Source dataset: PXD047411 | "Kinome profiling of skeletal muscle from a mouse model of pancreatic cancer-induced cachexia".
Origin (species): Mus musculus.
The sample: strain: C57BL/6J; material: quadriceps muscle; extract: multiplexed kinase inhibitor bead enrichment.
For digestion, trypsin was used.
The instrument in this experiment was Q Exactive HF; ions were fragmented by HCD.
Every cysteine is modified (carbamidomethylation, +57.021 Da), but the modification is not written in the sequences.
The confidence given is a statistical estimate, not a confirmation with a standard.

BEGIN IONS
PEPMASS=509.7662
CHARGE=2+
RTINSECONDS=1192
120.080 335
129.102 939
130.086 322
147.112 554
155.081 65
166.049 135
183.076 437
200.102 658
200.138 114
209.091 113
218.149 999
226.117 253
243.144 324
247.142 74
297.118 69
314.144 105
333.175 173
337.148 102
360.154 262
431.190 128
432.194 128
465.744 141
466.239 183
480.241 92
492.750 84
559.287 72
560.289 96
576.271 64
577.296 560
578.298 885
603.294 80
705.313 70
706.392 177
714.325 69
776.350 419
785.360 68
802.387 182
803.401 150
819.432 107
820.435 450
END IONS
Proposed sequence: AQNKPFDAK, probability 99%
Molecular formula: C45H71N13O14
Calculated mass: 1017.5243 Da
Precursor error: -6.4 ppm
Intensity explained: 61%
Cleavages seen: 7 of 8
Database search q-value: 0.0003
Peptide ends: one end was not made by the enzyme
Residues the ladder does not order: A1-Q2
Explained peaks: {"imm. F": 120.080, "y1-H2O": 129.102, "y1-NH3": 130.086, "y1": 147.112, "b2-NH3": 183.076, "b2": 200.102, "y2-H2O": 200.138, "y2": 218.149, "internal NK": 243.144, "b3-NH3": 297.118, "b3": 314.144, "y3": 333.175, "internal PFD": 360.154, "internal PFDA": 431.190, "y4": 480.241, "y5-H2O": 559.287, "y5": 577.296, "y7": 819.432}